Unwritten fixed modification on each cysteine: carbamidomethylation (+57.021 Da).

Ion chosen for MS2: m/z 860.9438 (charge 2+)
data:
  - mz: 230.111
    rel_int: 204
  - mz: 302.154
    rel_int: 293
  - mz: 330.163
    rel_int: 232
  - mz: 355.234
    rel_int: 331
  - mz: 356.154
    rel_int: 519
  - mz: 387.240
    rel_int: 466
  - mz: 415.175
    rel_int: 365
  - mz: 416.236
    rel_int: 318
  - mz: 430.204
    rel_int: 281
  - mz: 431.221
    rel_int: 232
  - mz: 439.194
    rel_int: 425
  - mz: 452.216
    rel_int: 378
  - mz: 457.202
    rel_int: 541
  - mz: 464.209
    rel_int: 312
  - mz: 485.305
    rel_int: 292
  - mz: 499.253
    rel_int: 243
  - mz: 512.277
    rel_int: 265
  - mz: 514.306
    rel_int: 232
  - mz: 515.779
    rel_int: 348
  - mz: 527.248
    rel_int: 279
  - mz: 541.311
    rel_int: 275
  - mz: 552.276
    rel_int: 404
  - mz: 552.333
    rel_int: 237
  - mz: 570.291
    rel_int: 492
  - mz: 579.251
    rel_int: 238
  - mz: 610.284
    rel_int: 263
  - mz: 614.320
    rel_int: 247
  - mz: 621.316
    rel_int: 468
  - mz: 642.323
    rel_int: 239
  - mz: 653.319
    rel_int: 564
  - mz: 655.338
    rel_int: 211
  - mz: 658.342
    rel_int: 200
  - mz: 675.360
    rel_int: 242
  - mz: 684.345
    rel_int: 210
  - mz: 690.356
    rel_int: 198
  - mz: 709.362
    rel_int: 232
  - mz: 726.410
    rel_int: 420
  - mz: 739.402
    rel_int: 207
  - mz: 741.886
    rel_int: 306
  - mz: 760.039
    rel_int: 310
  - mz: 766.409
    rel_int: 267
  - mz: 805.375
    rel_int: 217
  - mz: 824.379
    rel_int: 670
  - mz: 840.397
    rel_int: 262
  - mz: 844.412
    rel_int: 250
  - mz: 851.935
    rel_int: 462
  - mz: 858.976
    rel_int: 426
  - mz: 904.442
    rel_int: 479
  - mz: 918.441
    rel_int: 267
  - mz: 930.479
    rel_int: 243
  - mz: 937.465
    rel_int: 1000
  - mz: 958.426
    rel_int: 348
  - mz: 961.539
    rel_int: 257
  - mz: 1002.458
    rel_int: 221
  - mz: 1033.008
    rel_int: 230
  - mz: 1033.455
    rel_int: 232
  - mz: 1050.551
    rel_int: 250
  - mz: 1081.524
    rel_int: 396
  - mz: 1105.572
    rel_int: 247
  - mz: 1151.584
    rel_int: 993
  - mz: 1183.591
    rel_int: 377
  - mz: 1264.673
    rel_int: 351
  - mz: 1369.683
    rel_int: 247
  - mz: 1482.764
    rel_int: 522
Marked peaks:
y4 452.216
y7 709.362
y8 824.379
y9 937.465
y10 1050.551
y11 1151.584
y12 1264.673
b3 356.154
b4 457.202
b5 570.291
b4-H2O 439.194
b5-H2O 552.276
b6-H2O 653.319
b7-H2O 766.409
precursor-H2O++ 851.935
Call: [Delta:H(2)C(2)]-TNNTLTIIDSGIGM[Oxidation]TK
Match confidence: 90%
Theoretical neutral mass: 1719.8713 Da
Error: +1.0 ppm
Intensity explained: 35%
Bond coverage: 8 of 15

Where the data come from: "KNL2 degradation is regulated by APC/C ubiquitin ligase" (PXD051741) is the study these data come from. The material is from Arabidopsis thaliana. The sample: extract: IgG bead affinity purification, in-gel tryptic digest. The enzyme used for digestion was trypsin. Data acquired on maXis.